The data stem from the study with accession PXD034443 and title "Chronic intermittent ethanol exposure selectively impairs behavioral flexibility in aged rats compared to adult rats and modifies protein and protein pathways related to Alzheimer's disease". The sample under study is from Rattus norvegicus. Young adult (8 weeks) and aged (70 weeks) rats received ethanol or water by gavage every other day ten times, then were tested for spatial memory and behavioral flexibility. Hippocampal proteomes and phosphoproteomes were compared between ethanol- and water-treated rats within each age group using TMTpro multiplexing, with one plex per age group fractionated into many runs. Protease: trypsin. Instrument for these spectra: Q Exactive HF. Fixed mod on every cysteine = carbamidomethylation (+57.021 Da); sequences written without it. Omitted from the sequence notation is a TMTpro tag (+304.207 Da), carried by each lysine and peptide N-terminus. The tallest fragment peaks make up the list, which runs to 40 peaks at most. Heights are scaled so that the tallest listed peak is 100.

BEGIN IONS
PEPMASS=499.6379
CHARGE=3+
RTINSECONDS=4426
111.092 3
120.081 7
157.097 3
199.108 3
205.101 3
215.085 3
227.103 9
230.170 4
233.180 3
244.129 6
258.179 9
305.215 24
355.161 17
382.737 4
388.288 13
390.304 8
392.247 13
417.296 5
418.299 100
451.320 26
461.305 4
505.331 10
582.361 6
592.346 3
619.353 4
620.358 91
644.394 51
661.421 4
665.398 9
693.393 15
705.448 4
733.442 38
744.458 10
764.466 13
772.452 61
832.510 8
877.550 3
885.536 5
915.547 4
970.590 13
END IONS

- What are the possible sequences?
  SLDLVT[-18.0106]MK (0.90)

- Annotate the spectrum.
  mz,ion
451.320,y1 +K
582.361,y2 +M
665.398,y3 +T[-18.0106]
764.466,y4 +V
382.737,y4 2+
877.550,y5 +L
392.247,b1 +S
505.331,b2 +L
620.358,b3 +D
733.442,b4 +L
832.510,b5 +V
915.547,b6 +T[-18.0106]
705.448,a4
305.215,cleaved tag

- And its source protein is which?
  Septin-8 (Septin8, B0BNF1), residues 166 to 173 (shared; other genes: 2).

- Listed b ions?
  b1, b2, b3, b4, b5 and b6.

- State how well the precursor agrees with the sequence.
  That is an error of -0.7 ppm, since the calculated m/z is 499.6383.